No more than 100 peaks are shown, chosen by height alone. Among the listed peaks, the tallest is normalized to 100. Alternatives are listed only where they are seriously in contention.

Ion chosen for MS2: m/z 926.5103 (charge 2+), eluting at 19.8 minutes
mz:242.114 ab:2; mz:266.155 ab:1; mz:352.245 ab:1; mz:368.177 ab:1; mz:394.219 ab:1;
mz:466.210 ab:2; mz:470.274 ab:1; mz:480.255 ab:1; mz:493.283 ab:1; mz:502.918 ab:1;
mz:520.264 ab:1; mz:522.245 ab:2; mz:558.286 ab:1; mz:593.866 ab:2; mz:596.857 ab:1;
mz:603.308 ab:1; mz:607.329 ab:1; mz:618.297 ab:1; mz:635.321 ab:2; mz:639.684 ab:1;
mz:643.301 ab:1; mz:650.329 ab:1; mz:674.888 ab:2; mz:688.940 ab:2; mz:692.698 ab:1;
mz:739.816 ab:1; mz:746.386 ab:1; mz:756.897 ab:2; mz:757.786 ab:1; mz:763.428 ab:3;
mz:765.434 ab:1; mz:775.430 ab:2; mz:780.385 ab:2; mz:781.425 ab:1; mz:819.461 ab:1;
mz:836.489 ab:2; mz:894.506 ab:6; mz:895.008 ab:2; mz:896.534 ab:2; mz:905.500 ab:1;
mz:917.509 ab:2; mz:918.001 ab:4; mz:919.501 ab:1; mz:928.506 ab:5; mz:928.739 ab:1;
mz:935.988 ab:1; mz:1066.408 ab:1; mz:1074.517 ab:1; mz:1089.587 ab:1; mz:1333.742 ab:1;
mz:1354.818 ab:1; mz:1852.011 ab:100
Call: LQQAGHKPIVLM(ox)GGGTTK
Certainty: 60%
Also possible: none in contention
Neutral mass: 1851.006 Da
Identified fragments:
520.26 → y6
780.39 → y8
1089.59 → y11
635.32 → b6
763.43 → b7
603.31 → y7-64
480.26 → b5-18
618.30 → b6-17
746.39 → b7-17
607.33 → a6
894.51 → precursor-64^2
917.51 → precursor-18^2
918.00 → precursor-17^2
1852.01 → precursor
895.01 → precursor-64^2+i

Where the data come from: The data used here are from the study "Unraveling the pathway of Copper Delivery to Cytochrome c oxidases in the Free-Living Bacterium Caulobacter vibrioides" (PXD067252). The analysed material came from Caulobacter vibrioides NA1000. Proteolytic enzyme: trypsin. For these measurements the instrument was timsTOF Pro.